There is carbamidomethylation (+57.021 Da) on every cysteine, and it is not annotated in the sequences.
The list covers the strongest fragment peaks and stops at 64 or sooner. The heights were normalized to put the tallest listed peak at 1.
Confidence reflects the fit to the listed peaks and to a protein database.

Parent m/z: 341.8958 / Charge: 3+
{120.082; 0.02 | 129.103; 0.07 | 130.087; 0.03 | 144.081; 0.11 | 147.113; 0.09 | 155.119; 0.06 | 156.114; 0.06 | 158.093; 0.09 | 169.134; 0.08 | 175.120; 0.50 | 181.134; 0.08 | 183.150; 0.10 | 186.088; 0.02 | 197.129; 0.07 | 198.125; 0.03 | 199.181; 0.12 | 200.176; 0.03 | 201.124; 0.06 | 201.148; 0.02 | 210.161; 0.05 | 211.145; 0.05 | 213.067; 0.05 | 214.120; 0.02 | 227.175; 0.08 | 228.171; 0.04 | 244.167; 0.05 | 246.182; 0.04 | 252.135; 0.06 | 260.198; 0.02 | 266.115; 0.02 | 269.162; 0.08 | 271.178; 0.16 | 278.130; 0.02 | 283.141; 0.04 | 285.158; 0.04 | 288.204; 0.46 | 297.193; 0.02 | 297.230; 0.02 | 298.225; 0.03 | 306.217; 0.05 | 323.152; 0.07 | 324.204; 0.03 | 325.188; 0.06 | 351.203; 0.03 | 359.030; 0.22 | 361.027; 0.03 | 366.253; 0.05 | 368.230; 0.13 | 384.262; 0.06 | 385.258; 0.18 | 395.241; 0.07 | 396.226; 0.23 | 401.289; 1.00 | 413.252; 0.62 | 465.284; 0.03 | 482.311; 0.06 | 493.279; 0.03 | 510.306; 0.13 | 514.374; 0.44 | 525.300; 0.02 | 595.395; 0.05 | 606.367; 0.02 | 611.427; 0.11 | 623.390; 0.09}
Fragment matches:
  175.120 y1
  288.204 y2
  401.289 y3
  201.148 y3++
  514.374 y4
  611.427 y5
  306.217 y5++
  228.171 b2
  413.252 b4
  510.306 b5
  623.390 b6
  158.093 y1-NH3
  271.178 y2-NH3
  384.262 y3-NH3
  210.161 b2-H2O
  211.145 b2-NH3
  324.204 b3-H2O
  325.188 b3-NH3
  395.241 b4-H2O
  396.226 b4-NH3
  198.125 b4-H2O++
  493.279 b5-NH3
  606.367 b6-NH3
  200.176 a2
  385.258 a4
  482.311 a5
  595.395 a6
  186.088 NA internal
  199.181 LL-CO internal
  214.120 VN internal
  227.175 LL internal
  283.141 NAP internal
  285.158 VNA internal
Top candidate: KVNAPLLLR
Chance of being right: 99%
Mods: none
Molecular formula: C47H86N14O11
Precursor error: +5.4 ppm
Bond coverage: 6 of 8
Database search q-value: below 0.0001
Measured neutral mass: 1022.666 Da
Residues the ladder does not order: K1-V2, N3-A4

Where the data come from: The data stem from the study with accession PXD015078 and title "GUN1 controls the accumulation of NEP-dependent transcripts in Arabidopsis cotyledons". Sample source (organism): Arabidopsis thaliana. Conditions of this sample: strain: Col-0; genotype: wild type; material: seedlings (cotyledons); treatment: lincomycin; time: 6 days after sowing; extract: soluble protein fraction. Proteolysis: trypsin. Note that the instrument was Q Exactive.